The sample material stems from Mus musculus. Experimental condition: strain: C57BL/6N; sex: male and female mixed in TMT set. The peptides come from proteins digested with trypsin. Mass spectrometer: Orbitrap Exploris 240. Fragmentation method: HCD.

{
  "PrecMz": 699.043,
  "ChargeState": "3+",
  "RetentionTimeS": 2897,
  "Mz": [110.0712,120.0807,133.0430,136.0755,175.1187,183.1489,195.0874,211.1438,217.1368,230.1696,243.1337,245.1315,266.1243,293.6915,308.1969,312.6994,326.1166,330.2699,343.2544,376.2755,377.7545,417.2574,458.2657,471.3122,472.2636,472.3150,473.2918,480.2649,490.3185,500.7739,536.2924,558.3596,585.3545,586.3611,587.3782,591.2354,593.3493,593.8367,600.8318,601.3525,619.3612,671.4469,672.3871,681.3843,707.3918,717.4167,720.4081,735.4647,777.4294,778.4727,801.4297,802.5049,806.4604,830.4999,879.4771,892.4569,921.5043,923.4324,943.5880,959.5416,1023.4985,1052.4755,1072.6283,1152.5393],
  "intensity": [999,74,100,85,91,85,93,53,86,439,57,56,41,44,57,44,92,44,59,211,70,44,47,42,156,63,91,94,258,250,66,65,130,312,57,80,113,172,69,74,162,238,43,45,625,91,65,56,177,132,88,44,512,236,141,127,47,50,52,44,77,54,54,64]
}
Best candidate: IDK(+229.16)LMIEMDGTENK(+229.16) - confident, 98%
Chemical formula: C84[13C]8H157N19[15N]2O29S2; Monoisotopic mass: 2094.1107 Da; Explained intensity: 27%; Bonds covered: 10 of 13; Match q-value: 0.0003; Order not fixed by the main ion series: I1-K3, L4-M5
Peak labels:
cleaved tag	230.1696
b3^2	293.6915
y1	376.2755
y2-NH3	473.2918
y2	490.3185
y3-H2O	601.3525
y3	619.3612
int. DK(+229.16)LM	717.4167
y4	720.4081
y5	777.4294
a5	802.5049
b5	830.4999
y6	892.4569
b6	943.5880
y7	1023.4985
b7	1072.6283
y8	1152.5393